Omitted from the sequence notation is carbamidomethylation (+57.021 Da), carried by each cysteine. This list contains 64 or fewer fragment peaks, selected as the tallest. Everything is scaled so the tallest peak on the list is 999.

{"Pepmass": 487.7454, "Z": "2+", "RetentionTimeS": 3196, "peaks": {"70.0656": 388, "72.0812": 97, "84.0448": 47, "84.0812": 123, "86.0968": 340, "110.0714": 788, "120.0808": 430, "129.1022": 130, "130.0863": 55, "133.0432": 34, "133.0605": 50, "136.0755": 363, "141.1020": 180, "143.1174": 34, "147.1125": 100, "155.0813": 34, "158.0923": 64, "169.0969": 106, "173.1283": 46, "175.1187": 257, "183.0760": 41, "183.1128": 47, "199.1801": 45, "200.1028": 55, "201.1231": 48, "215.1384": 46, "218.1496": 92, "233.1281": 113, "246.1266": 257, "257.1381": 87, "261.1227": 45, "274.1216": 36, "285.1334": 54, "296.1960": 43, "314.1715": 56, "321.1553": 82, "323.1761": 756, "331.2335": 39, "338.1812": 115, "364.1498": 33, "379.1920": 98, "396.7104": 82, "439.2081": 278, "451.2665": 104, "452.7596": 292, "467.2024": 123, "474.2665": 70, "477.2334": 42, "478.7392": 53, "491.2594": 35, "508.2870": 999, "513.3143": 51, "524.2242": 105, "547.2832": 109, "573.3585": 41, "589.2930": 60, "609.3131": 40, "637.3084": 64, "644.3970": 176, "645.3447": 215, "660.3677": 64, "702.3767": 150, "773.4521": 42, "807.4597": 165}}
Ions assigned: 84.0448 a1 | 86.0968 L/I immonium | 110.0714 H immonium | 120.0808 F immonium | 136.0755 Y immonium | 155.0813 a2 | 158.0923 y1-NH3 | 175.1187 y1 | 183.0760 b2 | 257.1381 internal FH-CO | 285.1334 internal FH | 321.1553 y2-NH3 | 323.1761 y5++ | 338.1812 y2 | 396.7104 y6++ | 439.2081 a4 | 451.2665 y3 | 467.2024 b4 | 478.7392 prec-H2O++ | 491.2594 y4-NH3 | 508.2870 y4 | 524.2242 b5 | 609.3131 a6 | 637.3084 b6 | 645.3447 y5
Likeliest peptide: (-17.03)-QAFHGLYR, secure, 99%
Chemical formula: C46H63N13O11
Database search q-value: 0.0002
Organism: Segatella baroniae
Measured neutral mass: 973.476 Da
Probably co-isolated: APYAELIAK, charge 2, m/z 488.28; its peaks: 147.1125 y1 | 169.0969 b2 | 218.1496 y2 | 331.2335 y3 | 573.3585 y5 | 644.3970 y6 | 807.4597 y7

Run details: Sampled organism(s): Segatella baroniae B14. Conditions of this sample: strain: B14; material: cells; medium: M2-B. Digestion protease: trypsin. Measured on Q Exactive HF (HCD).